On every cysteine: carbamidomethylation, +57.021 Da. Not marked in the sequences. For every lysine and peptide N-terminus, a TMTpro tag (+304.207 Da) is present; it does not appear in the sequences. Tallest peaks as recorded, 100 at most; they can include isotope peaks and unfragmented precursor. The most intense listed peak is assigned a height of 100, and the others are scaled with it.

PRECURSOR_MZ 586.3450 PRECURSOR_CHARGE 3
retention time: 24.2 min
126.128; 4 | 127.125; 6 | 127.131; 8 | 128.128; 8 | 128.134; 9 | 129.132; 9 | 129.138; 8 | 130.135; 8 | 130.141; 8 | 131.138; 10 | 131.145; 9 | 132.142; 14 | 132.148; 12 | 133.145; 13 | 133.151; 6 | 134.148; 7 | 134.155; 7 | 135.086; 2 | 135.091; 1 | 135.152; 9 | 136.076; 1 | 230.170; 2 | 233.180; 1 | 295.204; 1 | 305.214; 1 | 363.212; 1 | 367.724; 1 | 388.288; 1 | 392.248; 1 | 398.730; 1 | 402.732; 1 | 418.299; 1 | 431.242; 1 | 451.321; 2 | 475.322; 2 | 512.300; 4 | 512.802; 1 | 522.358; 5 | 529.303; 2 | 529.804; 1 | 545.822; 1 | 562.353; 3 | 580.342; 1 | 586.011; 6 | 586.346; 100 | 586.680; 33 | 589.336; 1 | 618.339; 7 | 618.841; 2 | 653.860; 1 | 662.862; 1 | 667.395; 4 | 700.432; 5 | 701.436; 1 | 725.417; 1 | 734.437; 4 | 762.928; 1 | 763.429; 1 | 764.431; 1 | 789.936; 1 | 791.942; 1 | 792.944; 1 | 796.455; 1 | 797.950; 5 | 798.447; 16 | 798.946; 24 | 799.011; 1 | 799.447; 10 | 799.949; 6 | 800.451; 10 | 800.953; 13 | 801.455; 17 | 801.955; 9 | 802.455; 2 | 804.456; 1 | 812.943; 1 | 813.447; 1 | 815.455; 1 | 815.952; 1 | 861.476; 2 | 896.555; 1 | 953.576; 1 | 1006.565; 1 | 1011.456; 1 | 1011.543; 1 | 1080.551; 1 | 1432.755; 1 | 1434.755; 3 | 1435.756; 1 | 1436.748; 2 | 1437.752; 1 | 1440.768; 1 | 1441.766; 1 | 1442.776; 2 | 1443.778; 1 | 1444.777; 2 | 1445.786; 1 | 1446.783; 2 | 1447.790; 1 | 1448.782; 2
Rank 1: LGPQPVGHSEK
How sure: high, 99%
PTMs: only the fixed ones | Formula: C66[13C]14H131N17[15N]4O22 | Bond coverage: 8 of 10 | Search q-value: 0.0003 | Protein match: Jouberin (Ahi1, Q8K3E5) | Protein positions: 1006-1016 | Measured neutral mass: 1756.013 Da
Identified fragments:
- 126.128: reporter
- 127.125: reporter
- 127.131: reporter
- 128.128: reporter
- 128.134: reporter
- 129.132: reporter
- 129.138: reporter
- 130.135: reporter
- 130.141: reporter
- 131.138: reporter
- 131.145: reporter
- 132.142: reporter
- 132.148: reporter
- 133.145: reporter
- 133.151: reporter
- 134.148: reporter
- 134.155: reporter
- 135.152: reporter
- 305.214: whole tag
- 402.732: y4++
- 418.299: b1
- 431.242: y5++
- 451.321: y1
- 475.322: b2
- 529.303: y7++
- 529.804: y7++ 13C
- 545.822: b8++
- 562.353: y2-H2O
- 580.342: prec-H2O+++
- 586.346: prec+++
- 586.680: prec+++ 13C
- 589.336: b9++
- 653.860: b10++
- 667.395: y3
- 700.432: b4
- 701.436: b4 13C
- 804.456: y4
- 861.476: y5
- 896.555: b6
- 953.576: b7

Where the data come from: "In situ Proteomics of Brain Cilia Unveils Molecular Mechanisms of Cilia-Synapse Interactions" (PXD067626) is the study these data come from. The sample under study is from Mus musculus. Conditions of this sample: extract: streptavidin-enriched biotinylated proteins; fraction: fraction 7. The peptides come from proteins digested with trypsin. The data were collected using HCD fragmentation.